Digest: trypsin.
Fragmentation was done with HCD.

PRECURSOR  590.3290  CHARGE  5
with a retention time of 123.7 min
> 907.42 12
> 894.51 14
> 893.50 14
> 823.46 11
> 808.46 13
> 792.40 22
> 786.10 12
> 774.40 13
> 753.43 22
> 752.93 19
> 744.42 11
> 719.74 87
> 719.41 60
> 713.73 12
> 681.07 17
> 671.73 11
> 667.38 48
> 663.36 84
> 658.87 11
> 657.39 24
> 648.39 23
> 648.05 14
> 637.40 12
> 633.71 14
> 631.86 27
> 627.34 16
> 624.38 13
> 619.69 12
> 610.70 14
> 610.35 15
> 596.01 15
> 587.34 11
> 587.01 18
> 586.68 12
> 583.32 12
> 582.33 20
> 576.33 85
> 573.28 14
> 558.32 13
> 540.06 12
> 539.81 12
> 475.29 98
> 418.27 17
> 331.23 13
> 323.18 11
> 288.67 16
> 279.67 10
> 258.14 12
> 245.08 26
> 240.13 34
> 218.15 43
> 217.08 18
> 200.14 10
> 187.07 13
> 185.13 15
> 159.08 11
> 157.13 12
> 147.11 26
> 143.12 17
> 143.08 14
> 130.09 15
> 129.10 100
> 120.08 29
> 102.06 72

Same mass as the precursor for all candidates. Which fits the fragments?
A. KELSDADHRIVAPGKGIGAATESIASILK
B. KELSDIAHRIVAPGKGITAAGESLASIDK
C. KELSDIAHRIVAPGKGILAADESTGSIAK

Option C.

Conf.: 99%
Annotation: 102.06 immonium E, 129.10 y1-H2O, 130.09 y1-NH3, 143.08 internal AA, 147.11 y1, 157.13 internal IA-CO, 159.08 internal TG, 185.13 internal IA, 187.07 internal AD, 200.14 y2-H2O, 217.08 internal ES, 218.15 y2, 240.13 b2-H2O, 245.08 internal DE, 258.14 b2, 279.67 y6-H2O 2+, 288.67 y6 2+, 323.18 y7-H2O 2+, 331.23 y3, 418.27 y4, 475.29 y5, 558.32 b16 3+, 573.28 b5, 576.33 y6, 582.33 b10 2+, 596.01 b17 3+, 631.86 b11 2+, 633.71 b18 3+, 657.39 b19 3+, 658.87 b12-NH3 2+, 663.36 y7, 667.38 b12 2+, 681.07 b20 3+, 719.41 b21 3+, 719.74 b21 3+ iso1, 744.42 b14 2+, 774.40 y8-H2O, 792.40 y8, 808.46 b15 2+